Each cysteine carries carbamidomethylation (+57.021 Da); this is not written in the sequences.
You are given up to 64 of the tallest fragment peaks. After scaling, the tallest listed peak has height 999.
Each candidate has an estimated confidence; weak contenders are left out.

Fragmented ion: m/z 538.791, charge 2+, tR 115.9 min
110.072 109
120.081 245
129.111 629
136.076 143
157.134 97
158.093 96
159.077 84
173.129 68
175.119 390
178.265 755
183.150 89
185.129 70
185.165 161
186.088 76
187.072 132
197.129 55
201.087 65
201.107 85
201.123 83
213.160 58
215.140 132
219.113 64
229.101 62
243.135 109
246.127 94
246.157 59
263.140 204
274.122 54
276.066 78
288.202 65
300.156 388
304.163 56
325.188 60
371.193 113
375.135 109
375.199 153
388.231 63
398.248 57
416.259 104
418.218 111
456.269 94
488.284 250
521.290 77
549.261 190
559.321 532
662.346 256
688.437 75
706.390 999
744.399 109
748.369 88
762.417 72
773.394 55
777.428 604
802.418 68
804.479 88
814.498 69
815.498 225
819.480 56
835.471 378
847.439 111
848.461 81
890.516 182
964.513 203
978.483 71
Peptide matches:
* ADLAFAIAER - confident
Modifications: none
Theoretical neutral mass: 1075.5662 Da
Intensity explained: 43%
Cleavages seen: 8 of 9
Protein: Pseudouridine-5'-phosphate glycosidase (psuG, Q2K7T1)
Protein positions: 96-105
Annotation: 706.390 y6; 777.428 y7; 559.321 y5; 175.119 y1; 300.156 b3; 488.284 y4; 120.081 imm. F; 890.516 y8; 375.199 y3; 187.072 b2; 371.193 b4; 157.134 internal LA-CO; 158.093 y1-NH3; 159.077 a2; 185.129 internal LA; 201.087 internal AE; 219.113 internal AF; 304.163 y2

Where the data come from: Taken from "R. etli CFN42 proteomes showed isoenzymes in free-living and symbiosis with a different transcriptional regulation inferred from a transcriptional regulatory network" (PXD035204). Species of origin: Rhizobium etli CFN 42. Sample conditions: strain: CFN42; material: free-living cells; setting: free-living culture; time: 6 h growth; medium: minimal medium with ammonium chloride and succinate. The digest was prepared with trypsin. Setup: LTQ, HCD.